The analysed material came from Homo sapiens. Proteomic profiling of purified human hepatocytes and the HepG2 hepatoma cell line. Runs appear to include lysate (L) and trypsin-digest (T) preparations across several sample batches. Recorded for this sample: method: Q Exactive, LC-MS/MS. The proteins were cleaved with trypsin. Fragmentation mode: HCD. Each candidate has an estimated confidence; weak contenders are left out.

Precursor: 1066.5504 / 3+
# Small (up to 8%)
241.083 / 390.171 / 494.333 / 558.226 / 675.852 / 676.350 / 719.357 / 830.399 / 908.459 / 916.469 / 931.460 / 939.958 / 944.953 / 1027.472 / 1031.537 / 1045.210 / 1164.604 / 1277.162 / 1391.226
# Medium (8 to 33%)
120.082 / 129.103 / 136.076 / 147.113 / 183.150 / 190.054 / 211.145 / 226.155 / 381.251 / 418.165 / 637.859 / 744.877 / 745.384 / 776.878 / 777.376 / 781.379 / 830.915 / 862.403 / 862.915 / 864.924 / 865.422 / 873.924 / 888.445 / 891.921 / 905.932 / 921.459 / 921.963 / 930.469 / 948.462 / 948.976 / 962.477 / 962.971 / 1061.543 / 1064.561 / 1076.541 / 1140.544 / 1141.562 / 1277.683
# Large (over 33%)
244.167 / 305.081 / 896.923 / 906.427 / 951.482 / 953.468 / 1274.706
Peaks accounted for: 1274.706 (y12) | 906.427 (b17^2+ isotope) | 896.923 (b17-H2O^2+) | 244.167 (y2) | 951.482 (y9) | 305.081 (b2) | 953.468 (b18-H2O^2+) | 183.150 (IP-CO internal) | 905.932 (b17^2+) | 1064.561 (y10) | 962.971 (b18^2+ isotope) | 211.145 (IP internal) | 777.376 (b14^2+ isotope) | 190.054 (b1) | 637.859 (y12^2+) | 781.379 (y7) | 962.477 (b18^2+) | 147.113 (y1) | 129.103 (y1-H2O) | 418.165 (b3) | 1140.544 (b10) | 862.403 (b16^2+) | 776.878 (b14^2+) | 136.076 (Imm-Y) | 381.251 (PIIG internal) | 226.155 (y2-H2O) | 676.350 (b12^2+ isotope) | 1027.472 (b9) | 390.171 (a3) | 494.333 (PIIGL internal) | 1045.210 (precursor-CH4SO^3+) | 675.852 (b12^2+) | 719.357 (b13^2+) | 241.083 (b2-CH4SO) | 558.226 (b5-H2O)
Best match: (ac)-M(ox)DLSAASHRIPLSDGNSIPIIGLGTYSEPK 99%
Modified residues: acetylation on the N-terminus and oxidation on M1
Elemental formula: C139H225N37O47S
Mass error: +6.9 ppm
Intensity explained: 68%
Species: Homo sapiens
Precursor neutral mass: 3196.629 Da
Order not shown by the fragments: S4-R9, P11-L12, G15-N16, P19-I20, G22-L23, G24-E28